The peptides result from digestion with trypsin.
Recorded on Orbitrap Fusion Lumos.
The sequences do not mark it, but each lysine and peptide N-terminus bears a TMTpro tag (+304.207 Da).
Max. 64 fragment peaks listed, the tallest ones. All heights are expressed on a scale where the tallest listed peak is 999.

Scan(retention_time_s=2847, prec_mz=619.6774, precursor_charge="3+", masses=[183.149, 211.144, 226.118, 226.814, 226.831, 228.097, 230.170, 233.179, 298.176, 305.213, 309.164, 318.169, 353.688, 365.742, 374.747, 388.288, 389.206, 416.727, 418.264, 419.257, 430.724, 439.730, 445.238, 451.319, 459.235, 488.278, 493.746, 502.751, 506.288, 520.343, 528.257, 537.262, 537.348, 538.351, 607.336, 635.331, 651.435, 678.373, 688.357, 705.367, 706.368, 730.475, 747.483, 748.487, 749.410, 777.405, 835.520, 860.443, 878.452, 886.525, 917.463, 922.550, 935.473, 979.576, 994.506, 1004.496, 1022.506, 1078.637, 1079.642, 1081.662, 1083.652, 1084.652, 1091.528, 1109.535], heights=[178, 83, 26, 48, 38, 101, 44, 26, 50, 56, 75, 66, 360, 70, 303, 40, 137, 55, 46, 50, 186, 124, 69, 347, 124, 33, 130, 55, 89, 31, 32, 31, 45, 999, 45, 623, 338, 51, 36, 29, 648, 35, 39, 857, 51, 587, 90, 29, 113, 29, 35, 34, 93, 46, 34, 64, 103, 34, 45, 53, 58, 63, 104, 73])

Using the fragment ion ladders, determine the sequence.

Neutral mass 1856.010 Da (precursor m/z 619.6774, 3+).

Beginning at water plus a proton (19.018), read the y ions from the C-terminus:
y1 451.319: +432.301 = K(+304.21)
y2 538.351: +87.032 = S
y3 651.435: +113.084 = L/I
y4 748.487: +97.052 = P
y5 835.520: +87.033 = S
y6 922.550: +87.030 = S
y7 979.576: +57.026 = G
Gap between the last y ion and the whole peptide (MH+): 877.44 = an unassigned stretch

b series read N-terminus first; origin at a proton (1.007):
b? 419.257: +418.250 = maybe N, or G + G, after taking off the terminal +304.21
b? 506.288: +87.031 = S
b? 635.331: +129.043 = E
b? 706.368: +71.037 = A
b? 777.405: +71.037 = A
b? 878.452: +101.047 = T
b? 935.473: +57.021 = G
b? 1022.506: +87.033 = S
b? 1109.535: +87.029 = S

From these steps alone: {418.250}SEAATGSSPLSK. Each L may be isoleucine.

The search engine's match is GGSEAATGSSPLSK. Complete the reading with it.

Gap 418.250 -> (+304.21)-GG (418.250)
Peptide mass: 1856.014 Da (calculated).

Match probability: 0.99
Peak identities:
  451.32 y1
  538.35 y2
  651.44 y3
  748.49 y4
  374.75 y4(2+)
  835.52 y5
  418.26 y5(2+)
  922.55 y6
  979.58 y7
  419.26 b2
  506.29 b3
  635.33 b4
  706.37 b5
  777.41 b6
  878.45 b7
  935.47 b8
  1022.51 b9
  1109.54 b10
  520.34 y2-H2O
  730.48 y4-H2O
  365.74 y4-H2O(2+)
  488.28 b3-H2O
  688.36 b5-H2O
  860.44 b7-H2O
  917.46 b8-H2O
  1004.50 b9-H2O
  1091.53 b10-H2O
  607.34 a4
  678.37 a5
  749.41 a6
  994.51 a9
  183.15 internal PL-CO
  211.14 internal PL
  298.18 internal SPL
  305.21 cleaved tag